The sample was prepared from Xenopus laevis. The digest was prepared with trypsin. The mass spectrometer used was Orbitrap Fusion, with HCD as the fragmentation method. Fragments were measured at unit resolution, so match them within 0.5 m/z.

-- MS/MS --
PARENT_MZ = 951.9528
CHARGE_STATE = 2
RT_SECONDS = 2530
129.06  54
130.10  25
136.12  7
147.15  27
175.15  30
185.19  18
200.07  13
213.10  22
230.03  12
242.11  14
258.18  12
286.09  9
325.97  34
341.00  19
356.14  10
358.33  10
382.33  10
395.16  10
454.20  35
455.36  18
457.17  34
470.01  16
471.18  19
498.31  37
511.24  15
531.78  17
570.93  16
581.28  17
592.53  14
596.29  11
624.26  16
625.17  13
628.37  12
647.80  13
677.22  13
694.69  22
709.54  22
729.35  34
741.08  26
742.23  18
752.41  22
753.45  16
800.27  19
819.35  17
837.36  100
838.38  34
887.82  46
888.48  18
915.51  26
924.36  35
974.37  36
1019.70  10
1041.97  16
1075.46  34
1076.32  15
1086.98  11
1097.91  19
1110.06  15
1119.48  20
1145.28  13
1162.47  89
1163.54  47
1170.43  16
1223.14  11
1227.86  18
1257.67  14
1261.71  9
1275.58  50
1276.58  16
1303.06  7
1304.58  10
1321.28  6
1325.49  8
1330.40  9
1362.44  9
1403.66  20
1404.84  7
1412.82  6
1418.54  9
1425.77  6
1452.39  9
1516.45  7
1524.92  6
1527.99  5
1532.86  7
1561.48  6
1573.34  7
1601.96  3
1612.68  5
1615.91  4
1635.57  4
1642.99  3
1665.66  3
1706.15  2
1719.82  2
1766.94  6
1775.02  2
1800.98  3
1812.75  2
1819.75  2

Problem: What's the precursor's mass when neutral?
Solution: 1901.891 Da, the result of (m/z minus 1.00728) times 2.

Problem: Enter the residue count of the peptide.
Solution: 19 residues in total.

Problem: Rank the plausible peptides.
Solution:
1) ACPDLQLSTSSAGTNPANR, probability 99%

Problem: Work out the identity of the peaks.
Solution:
m/z 175.15: y1
m/z 457.17: y4
m/z 729.35: y7
m/z 800.27: y8
m/z 974.37: y10
m/z 1075.46: y11
m/z 1162.47: y12
m/z 1275.58: y13
m/z 1403.66: y14
m/z 628.37: b6
m/z 1257.67: y13-H2O
m/z 147.15: a2
m/z 1304.58: a14
m/z 1076.32: y11 M+1
m/z 1163.54: y12 M+1
m/z 1276.58: y13 M+1
m/z 1404.84: y14 M+1

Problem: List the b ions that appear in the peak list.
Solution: b6.